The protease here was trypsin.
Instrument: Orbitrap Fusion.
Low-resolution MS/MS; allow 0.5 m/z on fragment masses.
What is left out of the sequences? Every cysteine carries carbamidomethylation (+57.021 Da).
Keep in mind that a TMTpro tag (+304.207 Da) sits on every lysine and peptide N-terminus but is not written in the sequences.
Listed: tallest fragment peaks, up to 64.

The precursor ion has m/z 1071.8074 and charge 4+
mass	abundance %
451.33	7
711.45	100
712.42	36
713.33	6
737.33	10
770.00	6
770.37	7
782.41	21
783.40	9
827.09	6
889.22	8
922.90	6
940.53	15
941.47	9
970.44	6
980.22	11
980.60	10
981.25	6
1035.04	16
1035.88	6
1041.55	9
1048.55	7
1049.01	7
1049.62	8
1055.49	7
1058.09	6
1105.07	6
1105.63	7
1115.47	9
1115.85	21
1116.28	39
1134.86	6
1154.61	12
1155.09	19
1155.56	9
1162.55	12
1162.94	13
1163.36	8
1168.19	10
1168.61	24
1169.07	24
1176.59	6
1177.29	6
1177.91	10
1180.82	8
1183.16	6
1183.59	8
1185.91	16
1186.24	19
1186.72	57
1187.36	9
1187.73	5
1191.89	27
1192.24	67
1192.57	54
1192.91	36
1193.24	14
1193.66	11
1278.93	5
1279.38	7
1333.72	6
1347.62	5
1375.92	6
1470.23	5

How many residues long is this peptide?
Peptide length = 31 residues.

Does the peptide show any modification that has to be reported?
None to report.

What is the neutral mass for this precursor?
Subtract 1.00728 from the m/z and multiply the result by 4: 4283.200 Da.

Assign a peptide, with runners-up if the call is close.
AMSAMIHFEKGQGVLVGNWTGDYQDGTAPYK
Assignment confidence: high

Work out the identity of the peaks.
451.33: y1, 711.45: y3, 712.42: y3 13C, 737.33: b15(3+), 782.41: y4, 783.40: y4 13C, 940.53: y6, 941.47: y6 13C, 970.44: b12(2+), 980.22: b22(3+) or y15-H2O(2+), 1048.55: b14(2+), 1055.49: y7, 1105.07: b15(2+), 1115.85: b25(3+), 1155.09: b16(2+), 1168.61: b27(3+), 1183.16: b17(2+), 1183.59: y8, 1192.24: b28(3+), 1470.23: b22(2+)

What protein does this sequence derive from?
Protein-glutamine gamma-glutamyltransferase 4 (TGM4, A0A5F8AHV0), residues 215 to 245; it is shared, with other genes numbering 1.

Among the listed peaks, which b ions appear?
b12, b14, b15, b16, b17, b22, b25, b27 and b28.

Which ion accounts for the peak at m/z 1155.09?
Peak at m/z 1155.09, assigned b16(2+): the first 16 residues (AMSAMIHFEKGQGVLV), charge 2+.